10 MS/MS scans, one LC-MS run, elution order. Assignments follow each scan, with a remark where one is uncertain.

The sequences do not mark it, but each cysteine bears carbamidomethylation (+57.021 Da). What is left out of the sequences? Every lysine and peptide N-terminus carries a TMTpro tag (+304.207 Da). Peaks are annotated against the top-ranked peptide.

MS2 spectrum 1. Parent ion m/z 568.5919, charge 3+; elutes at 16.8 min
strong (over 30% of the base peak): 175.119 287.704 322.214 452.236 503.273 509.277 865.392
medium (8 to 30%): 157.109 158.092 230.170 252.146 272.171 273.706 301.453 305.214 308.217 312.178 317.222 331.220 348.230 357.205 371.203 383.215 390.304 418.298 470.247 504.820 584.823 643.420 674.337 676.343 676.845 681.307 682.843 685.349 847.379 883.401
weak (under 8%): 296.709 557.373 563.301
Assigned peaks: 157.11: y(1)-H2O, 158.09: y(1)-NH3, 175.12: y(1), 287.70: b(2)++, 305.21: cleaved tag, 312.18: y(2), 322.21: b(3)-H3PO4++, 371.20: b(3)++, 383.22: y(3), 390.30: a(1), 418.30: b(1), 452.24: y(4)-H3PO4, 557.37: b(2)-NH3, 643.42: b(3)-H3PO4, 681.31: y(6)-H3PO4, 865.39: y(8)-H3PO4
Top candidate: LRS(ph)PSNDS(ph)AHR (fairly high, 90%); or LRS(ph)PS(ph)NDSAHR (very low, 10%)
Too few site-determining ions to place the modification firmly.
Mods: phosphorylation on S3 and phosphorylation on S8 | Monoisotopic mass: 1702.7514 Da | Cleavages seen: 6 of 10 | Species: Mus musculus | Observed mass: 1702.754 Da | Stretches of unproven order: P4-S8

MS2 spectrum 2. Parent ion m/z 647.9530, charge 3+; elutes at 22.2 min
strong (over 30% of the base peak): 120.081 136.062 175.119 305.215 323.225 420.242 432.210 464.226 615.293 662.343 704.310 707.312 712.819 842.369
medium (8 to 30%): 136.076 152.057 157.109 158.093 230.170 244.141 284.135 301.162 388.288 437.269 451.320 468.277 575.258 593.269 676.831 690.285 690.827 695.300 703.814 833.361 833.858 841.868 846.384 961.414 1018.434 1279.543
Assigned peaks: 120.08: imm. F, 136.08: imm. Y, 157.11: y(1)-H2O, 158.09: y(1)-NH3, 175.12: y(1), 244.14: y(2)-H3PO4, 301.16: y(3)-H3PO4, 305.22: cleaved tag, 420.24: b(1), 432.21: y(7)-H3PO4++, 464.23: y(4)-H3PO4, 593.27: y(5)-H3PO4, 615.29: precursor-H3PO4+++, 662.34: b(4), 690.83: b(10)++, 707.31: y(6)-H3PO4, 712.82: y(13)-H3PO4++
Top candidate: DQGGFGDRNEYGS(ph)R (high, 99%)
Mods: phosphorylation on S13 | Monoisotopic mass: 1940.8339 Da | Cleavages seen: 4 of 13 | Species: Mus musculus | Observed mass: 1940.837 Da | Stretches of unproven order: Q2-G4, F5-E10, Y11-S13

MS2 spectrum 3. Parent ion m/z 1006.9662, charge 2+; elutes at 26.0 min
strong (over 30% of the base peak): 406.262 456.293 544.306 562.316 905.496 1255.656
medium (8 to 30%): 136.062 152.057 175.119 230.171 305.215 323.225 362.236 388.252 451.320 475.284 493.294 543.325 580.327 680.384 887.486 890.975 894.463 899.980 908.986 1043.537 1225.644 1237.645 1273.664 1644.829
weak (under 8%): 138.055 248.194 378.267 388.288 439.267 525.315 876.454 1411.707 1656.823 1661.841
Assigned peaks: 175.12: y(1), 305.22: cleaved tag, 378.27: a(1), 406.26: b(1), 439.27: y(4)-NH3, 456.29: y(4), 475.28: b(2)-H2O, 493.29: b(2), 525.32: y(5)-H2O, 543.33: y(5), 562.32: b(3)-H3PO4, 680.38: y(6), 887.49: y(8)-H2O, 905.50: y(8), 1255.66: y(12)-H3PO4
Top candidate: TSS(ph)PPSS(ph)PQHSPALR (medium, 70%); or TSSPPS(ph)S(ph)PQHSPALR (very low, 25%); or TSS(ph)PPS(ph)SPQHSPALR (very low, 5%)
Too few site-determining ions to place the modification firmly.
Species: Mus musculus | Observed mass: 2011.918 Da

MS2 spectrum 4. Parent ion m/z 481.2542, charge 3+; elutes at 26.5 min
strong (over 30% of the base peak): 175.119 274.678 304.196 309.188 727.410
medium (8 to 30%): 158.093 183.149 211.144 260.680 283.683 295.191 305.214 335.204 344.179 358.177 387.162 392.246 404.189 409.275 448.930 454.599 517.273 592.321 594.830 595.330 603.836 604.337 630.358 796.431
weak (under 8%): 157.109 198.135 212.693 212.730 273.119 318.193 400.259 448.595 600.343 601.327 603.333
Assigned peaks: 157.11: y(1)-H2O, 158.09: y(1)-NH3, 175.12: y(1), 183.15: int(PL-CO), 211.14: int(PL), 273.12: y(2)-NH3, 274.68: b(2)++, 305.21: cleaved tag, 309.19: b(3)-H3PO4++, 358.18: b(3)++, 387.16: y(3)-NH3, 392.25: b(1), 404.19: y(3), 448.60: precursor-H3PO4+++, 448.93: precursor-H3PO4+++ isotope, 517.27: y(4), 630.36: y(5), 727.41: y(6), 796.43: y(7)-H3PO4
Top candidate: SRS(ph)PLLNDR (high, 99%)
Mods: phosphorylation on S3 | Monoisotopic mass: 1440.7411 Da | Cleavages seen: 7 of 8 | Observed mass: 1440.741 Da | Stretches of unproven order: N7-D8

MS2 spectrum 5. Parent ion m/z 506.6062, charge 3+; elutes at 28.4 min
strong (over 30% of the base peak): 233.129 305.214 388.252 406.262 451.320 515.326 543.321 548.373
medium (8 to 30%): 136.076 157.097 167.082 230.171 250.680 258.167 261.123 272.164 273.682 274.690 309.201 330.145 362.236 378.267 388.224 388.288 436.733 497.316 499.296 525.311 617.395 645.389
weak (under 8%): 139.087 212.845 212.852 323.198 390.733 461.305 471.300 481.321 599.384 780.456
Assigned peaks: 136.08: imm. Y, 233.13: int(PY-CO), 261.12: int(PY), 272.16: b(2)++, 274.69: y(2)++, 305.21: cleaved tag, 309.20: y(3)-H3PO4++, 378.27: a(1), 390.73: y(4)-H3PO4++, 406.26: b(1), 436.73: b(5)-H3PO4++, 451.32: y(1), 515.33: a(2), 525.31: b(2)-H2O, 543.32: b(2), 548.37: y(2), 617.40: y(3)-H3PO4, 780.46: y(4)-H3PO4
Top candidate: THPYS(ph)PK (high, 98%)
Mods: phosphorylation on S5 | Monoisotopic mass: 1516.7936 Da | Cleavages seen: 4 of 6 | Observed mass: 1516.797 Da | Stretches of unproven order: P3-S5

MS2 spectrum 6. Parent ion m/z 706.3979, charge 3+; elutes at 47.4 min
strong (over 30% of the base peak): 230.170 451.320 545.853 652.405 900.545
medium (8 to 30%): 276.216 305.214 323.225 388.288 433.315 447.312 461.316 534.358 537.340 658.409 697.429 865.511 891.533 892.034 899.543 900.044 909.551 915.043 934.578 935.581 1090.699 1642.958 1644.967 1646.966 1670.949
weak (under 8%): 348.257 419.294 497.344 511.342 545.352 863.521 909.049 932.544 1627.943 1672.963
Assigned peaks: 305.21: cleaved tag, 433.32: a(1), 447.31: b(2)++, 451.32: y(1), 461.32: b(1), 511.34: b(3)++, 534.36: y(2)-CH4SO, 545.85: b(4)-H3PO4++, 865.51: y(5)-CH4SO, 1090.70: b(4)-H3PO4
Top candidate: RKQS(ph)PAYM(ox)K (high, 98%)
Mods: phosphorylation on S4 and oxidation on M8 | Monoisotopic mass: 2116.1686 Da | Cleavages seen: 4 of 8 | Species: Mus musculus | Observed mass: 2116.172 Da | Stretches of unproven order: S4-M8

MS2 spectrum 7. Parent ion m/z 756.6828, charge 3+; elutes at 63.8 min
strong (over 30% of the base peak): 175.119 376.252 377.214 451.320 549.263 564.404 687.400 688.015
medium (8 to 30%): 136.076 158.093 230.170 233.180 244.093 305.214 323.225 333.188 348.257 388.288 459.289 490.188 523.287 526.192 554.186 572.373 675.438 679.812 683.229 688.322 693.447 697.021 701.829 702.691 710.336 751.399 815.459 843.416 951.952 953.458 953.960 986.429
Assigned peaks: 158.09: y(1)-NH3, 175.12: y(1), 305.21: cleaved tag, 348.26: a(1), 376.25: b(1), 377.21: y(3), 459.29: b(2)-CH4SO, 523.29: b(2), 549.26: y(5), 572.37: b(3)-CH4SO, 687.40: b(4)-CH4SO, 710.34: y(13)-H3PO4++, 751.40: b(4), 815.46: b(5)-CH4SO
Top candidate: AM(ox)LDQLMGTS(ph)RDGDTTR (low, 60%); or AM(ox)LDQLMGT(ph)SRDGDTTR (very low, 30%)
Too few site-determining ions to place the modification firmly.
Species: Mus musculus | Observed mass: 2267.027 Da

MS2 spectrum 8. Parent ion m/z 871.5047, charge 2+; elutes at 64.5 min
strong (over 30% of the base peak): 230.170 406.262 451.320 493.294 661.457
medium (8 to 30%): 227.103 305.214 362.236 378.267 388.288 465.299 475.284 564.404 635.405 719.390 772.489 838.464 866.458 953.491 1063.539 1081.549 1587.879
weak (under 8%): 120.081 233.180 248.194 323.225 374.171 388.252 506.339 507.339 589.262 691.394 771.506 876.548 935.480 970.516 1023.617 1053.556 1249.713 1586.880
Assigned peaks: 120.08: imm. F, 227.10: int(PE), 305.21: cleaved tag, 374.17: int(PEF), 378.27: a(1), 406.26: b(1), 451.32: y(1), 465.30: a(2), 475.28: b(2)-H2O, 493.29: b(2), 564.40: y(2), 589.26: int(PEFSQ), 661.46: y(3), 691.39: a(4), 719.39: b(4), 771.51: y(4)-H2O, 772.49: y(4)-NH3, 838.46: a(5), 866.46: b(5), 876.55: y(5), 935.48: b(6)-H2O, 953.49: b(6), 1023.62: y(6), 1053.56: a(7), 1063.54: b(7)-H2O, 1081.55: b(7), 1249.71: y(8)
Top candidate: TSPEFSQPLK (high, 99%)
Mods: only the fixed ones | Monoisotopic mass: 1740.9907 Da | Cleavages seen: 8 of 9 | Species: Mus musculus | Observed mass: 1740.995 Da | Stretches of unproven order: P3-E4

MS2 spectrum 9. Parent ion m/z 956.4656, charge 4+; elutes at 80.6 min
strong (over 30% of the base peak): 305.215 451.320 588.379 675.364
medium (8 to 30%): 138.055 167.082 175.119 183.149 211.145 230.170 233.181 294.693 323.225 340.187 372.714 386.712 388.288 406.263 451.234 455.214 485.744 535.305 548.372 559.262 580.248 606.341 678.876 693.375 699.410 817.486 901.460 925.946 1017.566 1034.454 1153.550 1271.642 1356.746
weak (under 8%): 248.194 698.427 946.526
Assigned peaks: 183.15: int(PL-CO), 211.15: int(PL), 294.69: y(2)++, 305.22: cleaved tag, 340.19: int(PLE), 406.26: b(1), 451.32: y(1), 455.21: int(IEDP), 535.31: b(2), 580.25: int(PSHGSN), 588.38: y(2), 606.34: b(3), 675.36: b(4)-H3PO4, 678.88: y(9)++, 698.43: y(3)-H2O, 699.41: y(3)-NH3, 817.49: y(4), 901.46: b(6)-H3PO4, 946.53: y(5), 1017.57: y(6), 1356.75: y(9)
Top candidate: TEAS(ph)PESMLSPSHGSNLIEDPLEAETQHK (fairly high, 85%)
Mods: phosphorylation on S4 | Monoisotopic mass: 3821.8316 Da | Cleavages seen: 9 of 28 | Species: Mus musculus | Observed mass: 3821.833 Da | Stretches of unproven order: S4-D20, P21-E23, T26-Q27

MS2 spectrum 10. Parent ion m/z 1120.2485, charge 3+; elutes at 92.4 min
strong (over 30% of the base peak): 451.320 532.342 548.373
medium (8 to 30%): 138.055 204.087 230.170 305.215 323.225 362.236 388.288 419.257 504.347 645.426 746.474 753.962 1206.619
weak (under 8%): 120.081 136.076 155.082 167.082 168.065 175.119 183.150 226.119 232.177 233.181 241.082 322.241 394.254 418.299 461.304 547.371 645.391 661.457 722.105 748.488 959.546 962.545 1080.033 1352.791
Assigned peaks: 120.08: imm. F, 305.22: cleaved tag, 362.24: b(1), 419.26: b(2), 451.32: y(1), 504.35: a(3), 532.34: b(3), 548.37: y(2), 645.39: int(PKD), 645.43: b(4), 661.46: y(3), 746.47: b(5), 748.49: y(4), 753.96: y(8)++, 959.55: y(6)-H2O, 962.55: b(7), 1206.62: b(9)
Top candidate: GGLLTSEEDSGFSTS(ph)PKDNSLPK (low, 55%); or GGLLTSEEDSGFS(ph)TSPKDNSLPK (very low, 15%); or GGLLTSEEDS(ph)GFSTSPKDNSLPK (very low, 15%); or GGLLTSEEDSGFST(ph)SPKDNSLPK (very low, 10%)
Too few site-determining ions to place the modification firmly.
Observed mass: 3357.724 Da

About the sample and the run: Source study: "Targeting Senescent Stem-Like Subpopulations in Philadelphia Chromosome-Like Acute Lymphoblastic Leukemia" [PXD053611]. In terms of species, the sample is from Mus musculus. The enzyme used for digestion was trypsin. Mass spectrometer: Q Exactive HF. Fragmentation method: HCD.